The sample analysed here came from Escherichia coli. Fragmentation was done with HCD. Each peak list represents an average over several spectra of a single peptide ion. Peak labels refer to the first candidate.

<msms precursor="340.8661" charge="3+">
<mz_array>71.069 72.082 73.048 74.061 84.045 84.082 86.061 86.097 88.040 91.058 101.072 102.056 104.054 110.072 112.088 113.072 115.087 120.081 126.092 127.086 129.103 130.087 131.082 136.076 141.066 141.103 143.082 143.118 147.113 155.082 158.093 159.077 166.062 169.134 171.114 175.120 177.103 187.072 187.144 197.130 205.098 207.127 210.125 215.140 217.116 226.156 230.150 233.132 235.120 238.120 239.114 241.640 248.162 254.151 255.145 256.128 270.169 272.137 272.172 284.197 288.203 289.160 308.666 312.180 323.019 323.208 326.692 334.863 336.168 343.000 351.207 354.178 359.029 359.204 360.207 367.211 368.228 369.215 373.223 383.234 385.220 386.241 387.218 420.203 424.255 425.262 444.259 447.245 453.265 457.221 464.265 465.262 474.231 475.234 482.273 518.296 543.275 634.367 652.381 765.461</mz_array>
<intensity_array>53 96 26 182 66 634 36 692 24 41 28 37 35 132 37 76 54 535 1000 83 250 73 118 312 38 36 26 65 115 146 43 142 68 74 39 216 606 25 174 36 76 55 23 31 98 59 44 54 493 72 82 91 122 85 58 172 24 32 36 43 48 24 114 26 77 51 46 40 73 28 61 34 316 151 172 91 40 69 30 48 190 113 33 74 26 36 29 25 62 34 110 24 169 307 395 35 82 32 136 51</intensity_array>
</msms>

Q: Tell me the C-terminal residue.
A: Residue: lysine (K).

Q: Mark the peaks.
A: 147.11 = y1 +K, 74.06 = y1(2+), 248.16 = y2 +T, 385.22 = y3 +H, 482.27 = y4 +P, 241.64 = y4(2+), 652.38 = y5 +K(ac), 326.69 = y5(2+), 765.46 = y6 +I, 383.23 = y6(2+), 155.08 = b2 +PG, 256.13 = b3 +T, 369.22 = b4 +I, 270.17 = b5(2+) +K(ac), 387.22 = b7(2+) +PH, 129.10 = y1-H2O, 130.09 = y1-NH3, 230.15 = y2-H2O, 367.21 = y3-H2O, 464.27 = y4-H2O, 233.13 = y4-NH3(2+), 634.37 = y5-H2O, 453.27 = y8-H2O(2+), 238.12 = b3-H2O, 351.21 = b4-H2O, 127.09 = a2, 334.86 = precursor-H2O(3+), 336.17 = int PHT, 84.08 = Imm-K-NH3, 86.10 = Imm-L/I, 110.07 = Imm-H, 126.09 = Imm-K(ac)-NH3, 143.12 = Imm-K(ac), 465.26 = y4-H2O isotope

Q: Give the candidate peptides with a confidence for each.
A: PGTIK(ac)PHTK
Match probability: 0.99

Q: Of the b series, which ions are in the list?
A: b2, b3, b4, b5 and b7.

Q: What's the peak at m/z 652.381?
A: At m/z 652.381 the ion is y5, which denotes the last 5 residues (KPHTK), charge 1+.